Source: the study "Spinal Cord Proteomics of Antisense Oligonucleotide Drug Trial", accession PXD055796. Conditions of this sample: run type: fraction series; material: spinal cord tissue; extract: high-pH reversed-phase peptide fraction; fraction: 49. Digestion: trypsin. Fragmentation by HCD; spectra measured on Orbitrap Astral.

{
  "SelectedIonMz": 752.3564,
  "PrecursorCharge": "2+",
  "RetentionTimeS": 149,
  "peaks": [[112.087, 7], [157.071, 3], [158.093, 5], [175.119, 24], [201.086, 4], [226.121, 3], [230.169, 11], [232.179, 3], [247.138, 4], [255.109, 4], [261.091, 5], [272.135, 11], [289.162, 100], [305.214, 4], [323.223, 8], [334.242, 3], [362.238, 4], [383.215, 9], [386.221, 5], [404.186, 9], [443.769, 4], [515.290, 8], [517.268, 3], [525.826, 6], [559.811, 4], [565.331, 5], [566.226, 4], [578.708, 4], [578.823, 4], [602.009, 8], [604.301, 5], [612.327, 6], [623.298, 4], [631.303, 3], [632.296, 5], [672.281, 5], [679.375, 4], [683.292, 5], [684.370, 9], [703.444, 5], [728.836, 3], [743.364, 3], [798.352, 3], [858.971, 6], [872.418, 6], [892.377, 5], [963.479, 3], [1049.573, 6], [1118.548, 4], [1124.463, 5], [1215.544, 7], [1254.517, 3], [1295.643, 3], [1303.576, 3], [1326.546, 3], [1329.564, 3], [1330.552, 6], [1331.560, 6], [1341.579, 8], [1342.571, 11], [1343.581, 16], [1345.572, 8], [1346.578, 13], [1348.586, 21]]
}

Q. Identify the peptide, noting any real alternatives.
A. [+304.2071]-GSYMEVEDNR
Posterior probability: 99%

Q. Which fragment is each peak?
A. 112.09 is R-17 immonium, 158.09 is y1-17, 175.12 is y1, 261.09 is int. ME, 272.14 is y2-17, 289.16 is y2, 305.21 is tag ion, 334.24 is a1, 362.24 is b1, 404.19 is y3, 612.33 is b3, 632.30 is y5, 743.36 is b4, 872.42 is b5, 892.38 is y7, 1124.46 is y9-18, 1215.54 is b8